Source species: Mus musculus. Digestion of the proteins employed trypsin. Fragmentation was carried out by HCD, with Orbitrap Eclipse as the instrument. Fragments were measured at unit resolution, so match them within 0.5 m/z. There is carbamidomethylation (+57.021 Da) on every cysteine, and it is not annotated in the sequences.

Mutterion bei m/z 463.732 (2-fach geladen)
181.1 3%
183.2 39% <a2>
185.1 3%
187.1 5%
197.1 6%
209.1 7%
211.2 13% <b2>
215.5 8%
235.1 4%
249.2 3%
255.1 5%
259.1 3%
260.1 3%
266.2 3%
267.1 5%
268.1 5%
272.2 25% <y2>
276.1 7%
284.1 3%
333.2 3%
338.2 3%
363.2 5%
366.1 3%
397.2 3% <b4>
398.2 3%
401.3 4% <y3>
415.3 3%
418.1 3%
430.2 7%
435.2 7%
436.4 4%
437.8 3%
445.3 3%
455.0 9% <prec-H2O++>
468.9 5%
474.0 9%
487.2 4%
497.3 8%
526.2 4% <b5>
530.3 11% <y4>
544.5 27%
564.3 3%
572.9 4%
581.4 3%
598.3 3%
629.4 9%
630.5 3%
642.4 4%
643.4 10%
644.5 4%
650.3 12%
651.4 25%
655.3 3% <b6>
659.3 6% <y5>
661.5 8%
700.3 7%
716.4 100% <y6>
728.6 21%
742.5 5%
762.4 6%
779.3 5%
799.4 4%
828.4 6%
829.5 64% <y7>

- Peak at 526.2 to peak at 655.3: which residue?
  The spacing of 129.1 matches glutamate (E), whose residue mass is 129.0.

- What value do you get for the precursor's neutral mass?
  925.449 Da, from (m/z − 1.00728) × 2.

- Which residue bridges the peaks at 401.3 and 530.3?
  The residue mass of glutamate (E) is 129.0, which matches the gap of 129.0.

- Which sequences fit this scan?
  PLGEEEPR, very strong, 99%

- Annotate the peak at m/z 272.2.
  m/z 272.2 is labelled y2, which refers to the last 2 residues (PR), charge 1+.